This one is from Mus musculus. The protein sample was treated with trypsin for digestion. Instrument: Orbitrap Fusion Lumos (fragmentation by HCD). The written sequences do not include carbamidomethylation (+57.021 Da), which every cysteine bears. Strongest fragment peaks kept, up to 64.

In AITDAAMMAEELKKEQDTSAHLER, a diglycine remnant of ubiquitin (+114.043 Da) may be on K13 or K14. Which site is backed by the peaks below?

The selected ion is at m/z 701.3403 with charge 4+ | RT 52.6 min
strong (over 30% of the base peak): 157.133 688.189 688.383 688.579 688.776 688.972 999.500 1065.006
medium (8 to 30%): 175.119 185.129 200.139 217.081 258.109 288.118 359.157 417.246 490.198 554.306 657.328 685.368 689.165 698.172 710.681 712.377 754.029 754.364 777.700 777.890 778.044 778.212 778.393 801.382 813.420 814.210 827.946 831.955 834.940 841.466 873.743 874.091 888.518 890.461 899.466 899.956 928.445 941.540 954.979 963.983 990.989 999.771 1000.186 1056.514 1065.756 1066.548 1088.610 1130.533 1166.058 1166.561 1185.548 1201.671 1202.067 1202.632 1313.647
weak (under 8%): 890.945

The modified residue is K13: AITDAAMMAEELK(gg)KEQDTSAHLER. K13, not K14, is consistent with y11++ at 657.328 and y11 at 1313.647.

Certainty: almost certain
Annotation: 157.133 -> a2 | 999.500 -> y16++ | 1065.006 -> y17++ | 963.983 -> y15++ | 1130.533 -> y18++ | 288.118 -> int. TDA | 778.393 -> y12++ | 1056.514 -> y9 | 813.420 -> y7 | 217.081 -> int. TD | 185.129 -> b2 | 1185.548 -> y10 | 359.157 -> int. TDAA | 1166.561 -> y19++ M+1 | 754.364 -> y18+++ M+1 | 928.445 -> y8 | 657.328 -> y11++ | 1313.647 -> y11 | 834.940 -> y13++ | 899.466 -> y14++ | 175.119 -> y1 | 258.109 -> int. EQ | 1166.058 -> y19++ | 712.377 -> y6 | 777.700 -> y19+++ | 890.461 -> y14-H2O++ | 754.029 -> y18+++ | 554.306 -> y4 | 990.989 -> y16-NH3++ | 417.246 -> y3 | 801.382 -> y20+++ | 954.979 -> y15-H2O++ | 890.945 -> y14-NH3++